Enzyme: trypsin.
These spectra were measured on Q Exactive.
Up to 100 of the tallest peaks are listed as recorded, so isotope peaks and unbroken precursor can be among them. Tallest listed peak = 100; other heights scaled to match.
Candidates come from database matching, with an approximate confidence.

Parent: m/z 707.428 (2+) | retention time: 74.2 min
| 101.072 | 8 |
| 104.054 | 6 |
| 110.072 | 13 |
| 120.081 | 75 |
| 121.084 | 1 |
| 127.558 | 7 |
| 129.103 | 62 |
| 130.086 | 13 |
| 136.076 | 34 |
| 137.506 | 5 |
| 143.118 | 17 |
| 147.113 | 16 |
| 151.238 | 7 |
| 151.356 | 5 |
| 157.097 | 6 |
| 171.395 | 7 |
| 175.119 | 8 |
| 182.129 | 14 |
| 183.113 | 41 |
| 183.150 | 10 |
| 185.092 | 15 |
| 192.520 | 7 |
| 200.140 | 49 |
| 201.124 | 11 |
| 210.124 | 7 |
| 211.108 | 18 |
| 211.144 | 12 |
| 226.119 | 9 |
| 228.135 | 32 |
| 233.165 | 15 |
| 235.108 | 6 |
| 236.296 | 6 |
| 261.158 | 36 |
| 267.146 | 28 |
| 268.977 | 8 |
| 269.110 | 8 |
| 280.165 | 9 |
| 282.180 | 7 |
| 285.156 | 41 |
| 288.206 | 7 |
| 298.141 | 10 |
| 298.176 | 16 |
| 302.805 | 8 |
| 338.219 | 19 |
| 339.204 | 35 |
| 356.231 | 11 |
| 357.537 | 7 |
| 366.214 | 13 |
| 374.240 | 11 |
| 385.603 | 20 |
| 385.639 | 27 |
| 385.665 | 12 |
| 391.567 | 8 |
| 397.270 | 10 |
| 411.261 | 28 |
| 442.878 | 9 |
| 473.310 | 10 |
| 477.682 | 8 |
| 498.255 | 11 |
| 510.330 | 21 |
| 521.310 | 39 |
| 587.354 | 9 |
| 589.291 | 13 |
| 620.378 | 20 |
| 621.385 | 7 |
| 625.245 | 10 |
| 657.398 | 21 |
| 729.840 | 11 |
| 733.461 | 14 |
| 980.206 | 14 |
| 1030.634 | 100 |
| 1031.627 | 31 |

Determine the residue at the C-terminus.
Lysine [K].

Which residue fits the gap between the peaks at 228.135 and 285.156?
The spacing comes out at 57.021. That corresponds to glycine (G), residue mass 57.021.

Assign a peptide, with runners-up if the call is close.
1. QVGVPSIIVFLNK (secure, 99%)

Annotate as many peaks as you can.
101.072 → a1+
120.081 → F immonium
121.084 → F immonium isotope
129.103 → y1-H2O+
130.086 → y1-NH3+
147.113 → y1+
157.097 → internal VG
183.113 → internal SI-H2O
185.092 → internal PS
200.140 → a2+
201.124 → internal SI
210.124 → b2-H2O+
211.108 → b2-NH3+
228.135 → b2+
261.158 → y2+
267.146 → b3-H2O+
280.165 → internal PSI-H2O
285.156 → b3+
298.176 → internal PSI
356.231 → y3-H2O+
366.214 → b4-H2O+
374.240 → y3+
411.261 → internal PSII
473.310 → internal IIVF
510.330 → internal PSIIV
521.310 → y4+
620.378 → y5+
621.385 → y5+ isotope
657.398 → internal PSIIVF
733.461 → y6+
1030.634 → y9+

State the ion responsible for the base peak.
m/z 1030.634 is due to y9+, that is, the last 9 residues (PSIIVFLNK), charge 1+.

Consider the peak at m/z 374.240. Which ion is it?
The m/z 374.240 peak is y3+, meaning the last 3 residues (LNK), charge 1+.